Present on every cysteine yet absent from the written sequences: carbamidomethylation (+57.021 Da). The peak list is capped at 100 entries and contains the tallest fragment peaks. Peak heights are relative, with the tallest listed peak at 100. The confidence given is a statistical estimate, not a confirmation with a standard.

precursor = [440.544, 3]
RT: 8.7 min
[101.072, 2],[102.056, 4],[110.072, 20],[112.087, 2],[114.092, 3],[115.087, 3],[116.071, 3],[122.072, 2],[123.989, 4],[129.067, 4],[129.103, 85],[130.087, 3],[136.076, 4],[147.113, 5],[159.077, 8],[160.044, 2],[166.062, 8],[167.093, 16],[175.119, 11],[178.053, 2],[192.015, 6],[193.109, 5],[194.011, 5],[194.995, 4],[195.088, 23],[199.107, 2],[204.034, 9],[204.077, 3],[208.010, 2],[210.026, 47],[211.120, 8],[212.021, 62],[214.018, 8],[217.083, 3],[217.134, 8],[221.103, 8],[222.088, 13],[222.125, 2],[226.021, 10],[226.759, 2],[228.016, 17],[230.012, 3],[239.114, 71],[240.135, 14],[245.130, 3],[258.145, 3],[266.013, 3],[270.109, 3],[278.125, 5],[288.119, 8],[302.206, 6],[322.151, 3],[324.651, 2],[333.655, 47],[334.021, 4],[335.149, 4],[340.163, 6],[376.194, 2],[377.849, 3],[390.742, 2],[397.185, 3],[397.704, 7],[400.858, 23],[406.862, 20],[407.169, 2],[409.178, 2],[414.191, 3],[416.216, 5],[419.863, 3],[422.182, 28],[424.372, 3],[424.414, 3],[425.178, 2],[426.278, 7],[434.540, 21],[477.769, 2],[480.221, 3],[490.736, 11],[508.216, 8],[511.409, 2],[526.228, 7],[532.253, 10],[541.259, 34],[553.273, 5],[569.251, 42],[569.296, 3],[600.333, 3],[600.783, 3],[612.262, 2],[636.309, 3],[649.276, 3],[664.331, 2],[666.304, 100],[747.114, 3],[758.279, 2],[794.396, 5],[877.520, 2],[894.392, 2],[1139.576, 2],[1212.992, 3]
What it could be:
* THTGEKPFSCR 0.99
PTMs: only the fixed ones
Calculated monoisotopic mass: 1318.6088 Da
Intensity explained: 53%
Backbone bonds with an ion: 10 of 10
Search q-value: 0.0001
Measured neutral mass: 1318.610 Da
Order taken from the database: none
Annotation:
102.056: imm E
110.072: imm H
112.087: imm R-17
159.077: int TG
175.119: y(1)
211.120: a(2)
217.134: int PF-28
221.103: b(2)-18
239.114: b(2)
240.135: int EK-18
245.130: int PF
258.145: int EK
270.109: int TGE-18
288.119: int TGE
322.151: b(3)-18
324.651: y(5)-18^2+
333.655: y(5)^2+
335.149: y(2)
340.163: b(3)
376.194: b(7)^2+
397.185: b(4)
397.704: y(6)^2+
406.862: y(10)^3+
416.216: int TGEK
422.182: y(3)
425.178: int HTGE
434.540: precursor-18^3+
490.736: y(8)^2+
508.216: b(5)-18
526.228: b(5)
532.253: y(9)-18^2+
541.259: y(9)^2+
569.251: y(4)
600.783: y(10)-18^2+
636.309: b(6)-18
649.276: y(5)-17
666.304: y(5)
794.396: y(6)

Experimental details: In terms of species, the sample is from Homo sapiens. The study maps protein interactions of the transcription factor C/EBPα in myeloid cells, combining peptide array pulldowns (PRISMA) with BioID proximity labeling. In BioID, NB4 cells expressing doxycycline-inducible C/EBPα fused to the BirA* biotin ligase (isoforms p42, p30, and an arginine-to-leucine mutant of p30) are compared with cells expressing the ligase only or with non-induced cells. NB4 cells grown with 1 mM biotin and doxycycline for 24 h, RIPA lysis, neutravidin-agarose pulldown, LysC/trypsin digestion, C18 stage tips; Easy-nLC1200, 2 h C18 gradient, Q Exactive HF-X, DDA top20, label-free quantification. Experimental condition: strain: NB4; material: cells; extract: neutravidin pulldown of biotinylated proteins; method: BioID, label-free DDA, Q Exactive HF-X. The digesting enzyme was trypsin. Fragmentation | HCD.